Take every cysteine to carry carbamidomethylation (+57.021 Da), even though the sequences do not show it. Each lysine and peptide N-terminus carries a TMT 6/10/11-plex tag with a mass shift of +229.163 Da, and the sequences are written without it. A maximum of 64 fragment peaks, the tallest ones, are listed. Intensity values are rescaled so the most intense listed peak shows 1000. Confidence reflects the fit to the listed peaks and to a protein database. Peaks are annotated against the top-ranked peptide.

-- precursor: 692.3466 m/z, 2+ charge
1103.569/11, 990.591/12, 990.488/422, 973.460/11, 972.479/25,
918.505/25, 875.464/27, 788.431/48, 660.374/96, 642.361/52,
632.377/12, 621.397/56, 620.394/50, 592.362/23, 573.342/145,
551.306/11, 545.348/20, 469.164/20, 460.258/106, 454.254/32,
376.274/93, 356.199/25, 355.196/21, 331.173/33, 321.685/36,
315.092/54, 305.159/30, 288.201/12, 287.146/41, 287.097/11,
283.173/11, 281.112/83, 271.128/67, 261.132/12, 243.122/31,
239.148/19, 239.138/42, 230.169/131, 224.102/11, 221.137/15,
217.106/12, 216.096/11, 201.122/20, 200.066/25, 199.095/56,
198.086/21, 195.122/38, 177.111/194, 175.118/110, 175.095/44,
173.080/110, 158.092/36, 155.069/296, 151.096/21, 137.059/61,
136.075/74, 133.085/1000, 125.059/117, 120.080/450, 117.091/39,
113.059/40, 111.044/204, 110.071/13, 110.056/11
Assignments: 281.112: y2 +FD, 460.258: b2 +TE, 573.342: b3 +L, 660.374: b4 +S, 788.431: b5 +Q, 875.464: b6 +S, 990.488: b7 +D, 1103.569: b8 +I, 642.361: b4-H2O, 972.479: b7-H2O, 973.460: b7-NH3, 545.348: a3, 632.377: a4, 120.080: imm(F), 230.169: intact tag
Best match: TELSQSDIFD [confident, 99%]
Modified residues: only the fixed ones; Elemental formula: C57[13C]4H95N12[15N]O23; Bond coverage: 7 of 9; Protein: Eukaryotic release factor 1 (CHLRE_13g587050v5, Q8VZZ5); Protein positions: 233-242; Measured neutral mass: 1382.679 Da; Termini: one end was not made by the enzyme; Order taken from the database: T1-E2, F9-D10

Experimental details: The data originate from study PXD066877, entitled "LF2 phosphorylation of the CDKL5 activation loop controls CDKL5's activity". Sampled organism(s): Chlamydomonas reinhardtii. The study asks how the kinase CDKL5 (LF5) is activated by LF2 and how its loss changes cilia in Chlamydomonas. Purified flagella from wild type and lf5 mutant cells, along with CDKL5 mutant and rescued strains, were compared by TMT-labelled proteomics and phosphoproteomics. Each run holds a TMT mix of several strains. Enzyme: trypsin. Precursors were fragmented using HCD.